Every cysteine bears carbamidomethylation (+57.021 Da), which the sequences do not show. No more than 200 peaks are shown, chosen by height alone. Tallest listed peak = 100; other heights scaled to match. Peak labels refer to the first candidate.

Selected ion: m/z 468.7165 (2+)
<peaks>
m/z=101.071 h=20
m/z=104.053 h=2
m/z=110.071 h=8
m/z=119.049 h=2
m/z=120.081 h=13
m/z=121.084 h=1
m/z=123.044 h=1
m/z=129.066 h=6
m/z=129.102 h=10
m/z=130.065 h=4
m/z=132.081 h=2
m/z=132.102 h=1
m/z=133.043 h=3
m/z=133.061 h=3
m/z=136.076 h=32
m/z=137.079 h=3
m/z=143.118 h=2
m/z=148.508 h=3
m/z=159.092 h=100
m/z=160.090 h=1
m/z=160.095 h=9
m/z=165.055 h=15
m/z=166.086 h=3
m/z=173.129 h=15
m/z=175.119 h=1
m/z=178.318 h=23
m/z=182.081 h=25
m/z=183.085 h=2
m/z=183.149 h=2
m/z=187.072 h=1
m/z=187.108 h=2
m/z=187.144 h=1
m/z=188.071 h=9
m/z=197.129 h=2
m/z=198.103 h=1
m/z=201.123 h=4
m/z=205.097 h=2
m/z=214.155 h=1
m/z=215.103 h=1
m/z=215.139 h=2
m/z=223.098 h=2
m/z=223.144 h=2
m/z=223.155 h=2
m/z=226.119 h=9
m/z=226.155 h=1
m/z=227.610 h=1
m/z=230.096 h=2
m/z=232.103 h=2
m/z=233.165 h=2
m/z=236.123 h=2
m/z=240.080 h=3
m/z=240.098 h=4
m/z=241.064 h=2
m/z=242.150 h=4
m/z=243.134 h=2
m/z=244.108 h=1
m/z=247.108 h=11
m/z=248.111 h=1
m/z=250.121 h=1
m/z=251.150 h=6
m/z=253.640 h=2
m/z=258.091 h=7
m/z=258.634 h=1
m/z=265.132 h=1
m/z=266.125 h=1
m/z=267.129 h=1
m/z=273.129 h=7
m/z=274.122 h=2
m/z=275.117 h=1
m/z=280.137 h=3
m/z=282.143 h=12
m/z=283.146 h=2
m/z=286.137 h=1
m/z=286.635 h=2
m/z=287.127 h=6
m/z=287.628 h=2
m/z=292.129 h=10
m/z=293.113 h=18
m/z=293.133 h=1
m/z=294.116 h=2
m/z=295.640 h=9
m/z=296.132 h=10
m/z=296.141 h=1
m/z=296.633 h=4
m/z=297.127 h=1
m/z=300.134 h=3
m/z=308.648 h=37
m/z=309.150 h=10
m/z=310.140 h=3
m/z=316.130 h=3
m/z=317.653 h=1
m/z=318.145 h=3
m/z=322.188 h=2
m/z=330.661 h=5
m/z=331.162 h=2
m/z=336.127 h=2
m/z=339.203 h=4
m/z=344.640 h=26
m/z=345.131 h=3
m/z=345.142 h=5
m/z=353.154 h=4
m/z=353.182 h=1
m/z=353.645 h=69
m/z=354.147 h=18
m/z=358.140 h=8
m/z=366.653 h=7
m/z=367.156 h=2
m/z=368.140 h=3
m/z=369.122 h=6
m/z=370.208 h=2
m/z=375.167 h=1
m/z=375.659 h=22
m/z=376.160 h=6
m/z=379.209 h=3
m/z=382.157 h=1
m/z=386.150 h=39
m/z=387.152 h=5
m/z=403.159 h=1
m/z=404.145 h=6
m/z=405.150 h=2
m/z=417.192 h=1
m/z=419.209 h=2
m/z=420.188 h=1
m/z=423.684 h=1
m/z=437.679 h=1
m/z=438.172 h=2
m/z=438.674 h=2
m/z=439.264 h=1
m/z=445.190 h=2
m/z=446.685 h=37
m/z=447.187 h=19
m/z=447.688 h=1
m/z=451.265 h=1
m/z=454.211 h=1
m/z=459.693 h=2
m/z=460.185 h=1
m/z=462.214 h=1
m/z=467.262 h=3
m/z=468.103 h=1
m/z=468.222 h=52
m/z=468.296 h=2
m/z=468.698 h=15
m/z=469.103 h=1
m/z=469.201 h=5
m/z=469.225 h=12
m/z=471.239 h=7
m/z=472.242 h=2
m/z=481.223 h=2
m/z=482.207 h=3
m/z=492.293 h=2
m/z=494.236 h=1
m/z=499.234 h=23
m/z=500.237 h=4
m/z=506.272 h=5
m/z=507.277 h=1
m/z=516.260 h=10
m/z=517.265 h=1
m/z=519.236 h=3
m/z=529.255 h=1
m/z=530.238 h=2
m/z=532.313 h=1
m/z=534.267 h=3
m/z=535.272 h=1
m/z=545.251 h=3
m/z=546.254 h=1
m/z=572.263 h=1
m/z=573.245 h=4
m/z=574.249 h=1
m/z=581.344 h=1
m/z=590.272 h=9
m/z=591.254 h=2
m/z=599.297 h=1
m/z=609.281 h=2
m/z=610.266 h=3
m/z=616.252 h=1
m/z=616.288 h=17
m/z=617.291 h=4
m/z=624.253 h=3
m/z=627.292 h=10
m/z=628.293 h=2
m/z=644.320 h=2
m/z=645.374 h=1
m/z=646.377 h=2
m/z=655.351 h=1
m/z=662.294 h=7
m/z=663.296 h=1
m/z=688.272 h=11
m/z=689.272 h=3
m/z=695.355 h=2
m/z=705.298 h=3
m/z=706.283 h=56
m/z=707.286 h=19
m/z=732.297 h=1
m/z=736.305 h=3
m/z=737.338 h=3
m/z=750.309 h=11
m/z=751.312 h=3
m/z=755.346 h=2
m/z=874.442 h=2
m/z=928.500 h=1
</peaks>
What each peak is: 386.150 b3+, 136.076 Imm-Y, 182.081 y1+, 499.234 b4+, 101.071 Imm-Q, 293.113 y2-NH3+, 627.292 b5+, 292.129 y2-H2O+, 258.091 b2+, 471.239 a4+, 369.122 b3-NH3+, 387.152 b3+ 13C, 500.237 b4+ 13C, 368.140 b3-H2O+, 482.207 b4-NH3+, 737.338 b6-H2O+, 137.079 Imm-Y 13C, 240.080 b2-H2O+, 610.266 b5-NH3+, 310.140 y2+, 133.043 a1+, 481.223 b4-H2O+, 628.293 b5+ 13C, 183.085 y1+ 13C, 755.346 b6+, 609.281 b5-H2O+, 230.096 a2+, 472.242 a4+ 13C, 294.116 y2-NH3+ 13C, 599.297 a5+, 293.133 y2-H2O+ 13C, 420.188 y3-H2O+
Peptide candidates:
* CPQLQQY [99%]
Formula: C40H61N11O13S | Error: +1.4 ppm | Share of listed intensity explained: 20% | Protein: Alpha-2-macroglobulin (A2M, P01023)

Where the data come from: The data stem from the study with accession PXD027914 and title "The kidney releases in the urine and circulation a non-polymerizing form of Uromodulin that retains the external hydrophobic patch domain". The sample was obtained from Homo sapiens. Immunoprecipitation with anti-THP+EHP antibody; urea denaturation, TCEP reduction, chloroacetamide alkylation, PNGase F deglycosylation, trypsin/LysC or chymotrypsin digestion, C18 cleanup; Orbitrap Fusion Lumos (CID or EThcD) or Exploris 480 with FAIMS. Conditions of this sample: method: Orbitrap Fusion Lumos, chymotrypsin digest, EThcD. Proteolytic enzyme: chymotrypsin. Fragmented by HCD.